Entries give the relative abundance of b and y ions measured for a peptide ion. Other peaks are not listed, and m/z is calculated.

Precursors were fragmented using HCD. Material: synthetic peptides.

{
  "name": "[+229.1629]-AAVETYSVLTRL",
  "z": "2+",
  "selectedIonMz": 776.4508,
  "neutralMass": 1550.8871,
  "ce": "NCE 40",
  "mzs": [288.2030, 301.2073, 372.2444, 389.2507, 471.3128, 502.3347, 600.3555, 688.4352, 701.4031, 851.4985, 864.4664, 951.4985, 1081.5887, 1163.6510, 1180.6572, 1251.6943, 1264.6986],
  "intensities": [12, 100, 100, 13, 47, 7, 50, 7, 50, 9, 18, 41, 17, 8, 12, 16, 6],
  "annotation": ["y2", "b1", "b2", "y3", "b3", "y4", "b4", "y6", "b5", "y7", "b6", "b7", "y9", "b9", "y10", "y11", "b10"]
}

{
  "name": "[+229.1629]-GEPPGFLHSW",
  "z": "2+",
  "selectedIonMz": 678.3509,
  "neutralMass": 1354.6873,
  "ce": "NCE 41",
  "mzs": [205.0972, 287.1917, 292.1292, 416.2343, 429.1881, 513.2870, 576.3060, 610.3398, 667.3613, 814.4297, 843.4148, 927.5137, 940.4676],
  "intensities": [9, 11, 8, 91, 7, 35, 2, 1, 81, 100, 1, 36, 2],
  "annotation": ["y1", "b1", "y2", "b2", "y3", "b3", "b9^2", "b4", "b5", "b6", "y7", "b7", "y8"]
}

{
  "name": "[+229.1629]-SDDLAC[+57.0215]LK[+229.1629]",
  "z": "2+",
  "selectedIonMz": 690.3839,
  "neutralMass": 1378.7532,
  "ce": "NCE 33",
  "mzs": [317.2022, 376.2757, 432.2292, 489.3598, 547.2561, 649.3904, 660.3402, 720.4276, 731.3773, 833.5116, 891.4080, 948.5386, 1004.4920, 1063.5656],
  "intensities": [20, 53, 62, 17, 100, 23, 19, 19, 17, 35, 11, 16, 8, 5],
  "annotation": ["b1", "y1", "b2", "y2", "b3", "y3", "b4", "y4", "b5", "y5", "b6", "y6", "b7", "y7"]
}

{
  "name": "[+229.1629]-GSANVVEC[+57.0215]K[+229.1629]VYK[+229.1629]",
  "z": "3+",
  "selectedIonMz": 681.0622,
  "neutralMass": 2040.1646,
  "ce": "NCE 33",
  "mzs": [287.1917, 374.2237, 376.2757, 445.2608, 498.3363, 539.3391, 559.3038, 578.3516, 638.4075, 642.8729, 658.3721, 692.4072, 702.3895, 741.9413, 751.9237, 757.4406, 798.9628, 833.4554, 834.4814, 877.9974, 886.4832, 1155.6960],
  "intensities": [13, 16, 52, 12, 17, 63, 38, 100, 37, 48, 51, 37, 73, 14, 59, 24, 16, 33, 22, 20, 35, 11],
  "annotation": ["b1", "b2", "y1", "b3", "y4^2", "y2", "b4", "y5^2", "y3", "y6^2", "b5", "y7^2", "b9^2", "y8^2", "b10^2", "b6", "y9^2", "b11^2", "y10^2", "y11^2", "b7", "y5"]
}

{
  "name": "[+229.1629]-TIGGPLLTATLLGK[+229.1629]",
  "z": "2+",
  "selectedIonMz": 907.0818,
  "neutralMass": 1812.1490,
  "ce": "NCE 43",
  "mzs": [331.2179, 376.2757, 433.2972, 444.3019, 501.3234, 546.3813, 558.3448, 655.3976, 659.4653, 760.5130, 768.4817, 831.5501, 881.5658, 932.5978, 982.6135, 1045.6819, 1053.6505, 1154.6982, 1255.8187, 1267.7823, 1312.8402, 1369.8616, 1380.8663, 1482.9457],
  "intensities": [100, 31, 68, 36, 35, 38, 48, 9, 16, 15, 39, 12, 20, 13, 9, 7, 7, 8, 3, 3, 2, 3, 1, 1],
  "annotation": ["b1", "y1", "y2", "b2", "b3", "y3", "b4", "b5", "y4", "y5", "b6", "y6", "b7", "y7", "b8", "y8", "b9", "b10", "y10", "b11", "y11", "y12", "b12", "y13"]
}

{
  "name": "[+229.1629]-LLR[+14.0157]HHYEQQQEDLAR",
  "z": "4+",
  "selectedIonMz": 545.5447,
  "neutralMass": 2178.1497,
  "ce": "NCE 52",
  "mzs": [175.1190, 246.1561, 313.7312, 343.2543, 359.2401, 382.2607, 450.7901, 456.3383, 474.2671, 532.3218, 596.8431, 603.3097, 626.4551, 731.3682, 763.5140, 900.5729],
  "intensities": [100, 38, 56, 41, 78, 35, 71, 35, 38, 16, 11, 26, 16, 7, 15, 3],
  "annotation": ["y1", "y2", "b3^2", "b1", "y3", "b4^2", "b5^2", "b2", "y4", "b6^2", "b7^2", "y5", "b3", "y6", "b4", "b5"]
}

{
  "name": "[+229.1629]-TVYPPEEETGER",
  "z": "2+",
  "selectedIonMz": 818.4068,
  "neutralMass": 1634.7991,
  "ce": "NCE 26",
  "mzs": [175.1190, 331.2179, 361.1830, 430.2863, 462.2307, 522.2357, 591.2733, 593.3496, 690.4024, 720.3159, 916.4977, 946.4113, 1043.4640, 1045.5403, 1174.5829, 1206.5273, 1275.6306, 1305.5957, 1461.6947],
  "intensities": [16, 26, 4, 52, 23, 5, 13, 100, 3, 15, 12, 7, 70, 8, 10, 21, 3, 11, 5],
  "annotation": ["y1", "b1", "y3", "b2", "y4", "y9^2", "y5", "b3", "b4", "y6", "b6", "y8", "y9", "b7", "b8", "y10", "b9", "y11", "b11"]
}